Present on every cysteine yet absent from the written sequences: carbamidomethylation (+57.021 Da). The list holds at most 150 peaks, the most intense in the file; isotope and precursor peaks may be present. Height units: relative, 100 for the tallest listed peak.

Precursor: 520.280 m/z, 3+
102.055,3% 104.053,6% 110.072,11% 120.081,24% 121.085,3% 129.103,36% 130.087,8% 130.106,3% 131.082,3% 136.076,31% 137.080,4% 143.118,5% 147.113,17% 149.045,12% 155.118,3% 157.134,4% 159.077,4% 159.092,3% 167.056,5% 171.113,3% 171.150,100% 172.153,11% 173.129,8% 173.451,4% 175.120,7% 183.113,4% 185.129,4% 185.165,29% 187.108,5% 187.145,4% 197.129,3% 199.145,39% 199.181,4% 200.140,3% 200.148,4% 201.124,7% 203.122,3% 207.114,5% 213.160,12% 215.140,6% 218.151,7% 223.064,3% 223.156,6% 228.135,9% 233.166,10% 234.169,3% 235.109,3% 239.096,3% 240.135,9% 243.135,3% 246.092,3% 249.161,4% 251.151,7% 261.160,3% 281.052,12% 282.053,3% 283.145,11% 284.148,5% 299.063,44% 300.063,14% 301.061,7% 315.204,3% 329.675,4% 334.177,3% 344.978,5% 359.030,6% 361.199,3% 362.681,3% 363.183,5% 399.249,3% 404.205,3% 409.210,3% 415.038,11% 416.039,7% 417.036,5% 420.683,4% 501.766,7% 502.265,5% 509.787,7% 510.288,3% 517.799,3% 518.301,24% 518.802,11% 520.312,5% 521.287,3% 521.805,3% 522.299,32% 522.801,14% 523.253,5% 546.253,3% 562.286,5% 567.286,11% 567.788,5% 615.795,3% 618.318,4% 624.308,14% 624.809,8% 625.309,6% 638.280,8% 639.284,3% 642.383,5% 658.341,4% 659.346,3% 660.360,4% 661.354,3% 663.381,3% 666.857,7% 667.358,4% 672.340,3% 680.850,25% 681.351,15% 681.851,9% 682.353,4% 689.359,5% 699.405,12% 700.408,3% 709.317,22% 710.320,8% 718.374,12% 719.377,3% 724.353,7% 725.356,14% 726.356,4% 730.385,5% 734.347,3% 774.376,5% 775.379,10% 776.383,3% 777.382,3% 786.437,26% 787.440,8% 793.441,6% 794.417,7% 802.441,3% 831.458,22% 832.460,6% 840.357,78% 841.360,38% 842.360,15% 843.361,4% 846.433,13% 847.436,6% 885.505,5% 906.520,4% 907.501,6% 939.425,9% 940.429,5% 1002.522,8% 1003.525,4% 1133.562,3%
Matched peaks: y1 +K 147.11; y2 +A 218.15; y8 846.43; y10 +GV 1002.52; y10++ 501.77; y11 +M 1133.56; y11++ 567.29; y12++ +N 624.31; b2 +IV 213.16; y1-H2O 129.10; y1-NH3 130.09; y2-H2O 200.14; y2-NH3 201.12; y12-NH3++ 615.80; a2 185.17; E immonium 102.06; M immonium 104.05; y1-H2O M+1 130.11; y10++ M+1 502.27; y11++ M+1 567.79; y12++ M+1 624.81; y12++ M+2 625.31; y8 M+1 847.44; y10 M+1 1003.53
Candidates, best first:
1) IVVNMGVGEAKENAK (0.90)
Modifications: none
Monoisotopic mass: 1557.8185 Da
Bond coverage: 7 of 14
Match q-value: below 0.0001
Order not shown by the fragments: I1-V2, G6-V7, G8-N13

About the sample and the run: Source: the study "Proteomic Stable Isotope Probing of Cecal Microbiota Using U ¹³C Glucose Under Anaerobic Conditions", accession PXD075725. Proteomic stable isotope probing was used to identify active members of mouse cecal microbiota that assimilate carbon from glucose. Cecal microbiota were incubated anaerobically in deoxygenated M9 medium with 100% U-13C glucose, and proteins were analysed by metaproteomics to measure 13C incorporation. Proteins extracted from anaerobic cultures, FASP trypsin digestion (30 kDa filters), desalted; 1 µg peptides on XSelect CSH C18 nanoLC, 90 min gradient, Orbitrap Fusion DDA, HCD MS2 at 30,000 resolution, 5 m/z isolation window. The sample: organism: mouse cecal microbiota; treatment: 100% U-13C glucose labelling; medium: deoxygenated M9 medium with 0.3 g/L sodium thioglycolate; setting: anaerobic incubation. The protein sample was treated with trypsin for digestion. Instrument: Orbitrap Fusion Lumos (fragmentation by HCD).